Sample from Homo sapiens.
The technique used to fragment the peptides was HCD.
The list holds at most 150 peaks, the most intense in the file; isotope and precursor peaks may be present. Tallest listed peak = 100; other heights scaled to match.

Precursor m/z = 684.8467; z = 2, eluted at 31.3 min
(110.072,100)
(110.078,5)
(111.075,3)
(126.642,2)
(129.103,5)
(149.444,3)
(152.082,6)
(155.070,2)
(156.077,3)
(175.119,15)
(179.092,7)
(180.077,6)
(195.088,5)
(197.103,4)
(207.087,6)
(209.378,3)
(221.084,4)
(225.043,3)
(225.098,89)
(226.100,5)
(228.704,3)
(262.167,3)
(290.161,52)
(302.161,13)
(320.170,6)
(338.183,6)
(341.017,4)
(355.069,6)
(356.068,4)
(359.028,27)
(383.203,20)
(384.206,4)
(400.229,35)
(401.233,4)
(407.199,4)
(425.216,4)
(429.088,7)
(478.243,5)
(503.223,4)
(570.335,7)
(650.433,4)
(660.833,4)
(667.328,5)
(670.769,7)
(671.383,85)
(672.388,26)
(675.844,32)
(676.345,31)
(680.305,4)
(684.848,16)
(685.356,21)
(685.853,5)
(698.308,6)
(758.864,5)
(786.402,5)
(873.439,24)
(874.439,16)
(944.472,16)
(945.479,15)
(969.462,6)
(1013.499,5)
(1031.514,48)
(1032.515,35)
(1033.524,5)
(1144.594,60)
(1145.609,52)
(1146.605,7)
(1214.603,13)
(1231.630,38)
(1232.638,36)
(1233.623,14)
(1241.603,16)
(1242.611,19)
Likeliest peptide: HSLSASDTGLPQR (99%)
Chemical formula: C56H93N19O21
Precursor mass error: -0.4 ppm
Backbone bonds with an ion: 10 of 12
From protein: 3-phosphoinositide-dependent protein kinase 1 (PDPK1, O15530)
Taxon: Homo sapiens
Stretches of unproven order: G9-L10, P11-Q12
Marked peaks:
110.072,immonium H
111.075,immonium H 13C
175.119,y1
197.103,a2
207.087,b2-H2O
225.098,b2
226.100,b2 13C
320.170,b3-H2O
338.183,b3
383.203,y3-NH3
384.206,y3-NH3 13C
400.229,y3
401.233,y3 13C
407.199,b4-H2O
425.216,b4
478.243,b5-H2O
570.335,y5
671.383,y6
672.388,y6 13C
675.844,precursor-H2O^2
676.345,precursor-H2O^2 13C
680.305,b7-H2O
684.848,precursor^2
685.356,precursor^2 13C
685.853,precursor^2 13C2
698.308,b7
786.402,y7
873.439,y8
874.439,y8 13C
944.472,y9
945.479,y9 13C
969.462,b10
1013.499,y10-H2O
1031.514,y10
1032.515,y10 13C
1033.524,y10 13C2
1144.594,y11
1214.603,y12-NH3
1231.630,y12
1232.638,y12 13C